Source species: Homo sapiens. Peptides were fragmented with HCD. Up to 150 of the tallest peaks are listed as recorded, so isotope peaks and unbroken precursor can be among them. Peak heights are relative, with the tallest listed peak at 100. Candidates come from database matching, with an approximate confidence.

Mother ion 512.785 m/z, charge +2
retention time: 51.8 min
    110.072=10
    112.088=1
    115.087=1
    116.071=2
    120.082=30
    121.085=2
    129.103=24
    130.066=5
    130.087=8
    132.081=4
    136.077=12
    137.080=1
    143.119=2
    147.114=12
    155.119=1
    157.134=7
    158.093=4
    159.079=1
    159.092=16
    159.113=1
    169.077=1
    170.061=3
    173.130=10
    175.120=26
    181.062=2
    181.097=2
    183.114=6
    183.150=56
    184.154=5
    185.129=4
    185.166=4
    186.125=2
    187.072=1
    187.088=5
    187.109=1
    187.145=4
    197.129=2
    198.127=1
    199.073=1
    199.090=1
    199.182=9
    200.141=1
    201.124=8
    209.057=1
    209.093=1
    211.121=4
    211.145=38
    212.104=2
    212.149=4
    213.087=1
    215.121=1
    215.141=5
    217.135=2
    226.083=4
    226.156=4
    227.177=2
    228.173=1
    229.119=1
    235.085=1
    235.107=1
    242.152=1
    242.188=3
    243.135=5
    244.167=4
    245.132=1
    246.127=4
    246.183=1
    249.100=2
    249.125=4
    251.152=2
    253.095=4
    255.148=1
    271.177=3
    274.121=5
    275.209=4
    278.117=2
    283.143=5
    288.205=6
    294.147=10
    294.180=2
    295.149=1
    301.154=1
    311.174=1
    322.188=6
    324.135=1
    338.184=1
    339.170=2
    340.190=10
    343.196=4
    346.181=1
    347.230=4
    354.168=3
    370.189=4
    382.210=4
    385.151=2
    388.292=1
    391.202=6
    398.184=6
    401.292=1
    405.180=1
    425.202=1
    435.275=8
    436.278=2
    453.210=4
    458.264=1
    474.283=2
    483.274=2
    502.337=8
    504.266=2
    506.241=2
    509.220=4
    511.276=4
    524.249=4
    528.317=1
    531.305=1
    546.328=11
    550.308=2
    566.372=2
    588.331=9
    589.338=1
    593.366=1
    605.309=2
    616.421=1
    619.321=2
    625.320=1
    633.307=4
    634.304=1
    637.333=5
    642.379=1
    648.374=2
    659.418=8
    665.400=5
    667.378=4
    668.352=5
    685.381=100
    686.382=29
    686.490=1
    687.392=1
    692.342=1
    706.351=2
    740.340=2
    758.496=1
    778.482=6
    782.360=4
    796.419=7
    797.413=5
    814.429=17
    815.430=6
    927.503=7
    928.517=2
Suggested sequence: PLEPGGWLR (prob. 0.99)
Modified residues: none
Calculated monoisotopic mass: 1023.5502 Da
Organism: Homo sapiens
Stretches of unproven order: none
Peak annotations: y_1 175.120 | y_2 288.205 | y_3 474.283 | y_4 531.305 | y_5 588.331 | y_6 685.381 | y_6²⁺ 343.196 | y_7 814.429 | y_8 927.503 | b_2 211.145 | b_3 340.190 | y_1-NH3 158.093 | y_2-NH3 271.177 | y_6-NH3 668.352 | y_7-H2O 796.419 | a_2 183.150 | p-NH3²⁺ 504.266 | int. PGG 212.104 | int. LE-CO 215.141 | int. LE 243.135 | int. PGGW 398.184 | immonium R-NH3 112.088 | immonium W 159.092 | a_2 iso1 184.154 | b_2 iso1 212.149 | y_5 iso1 589.338 | y_6 iso1 686.382 | y_6 iso2 687.392 | y_7 iso1 815.430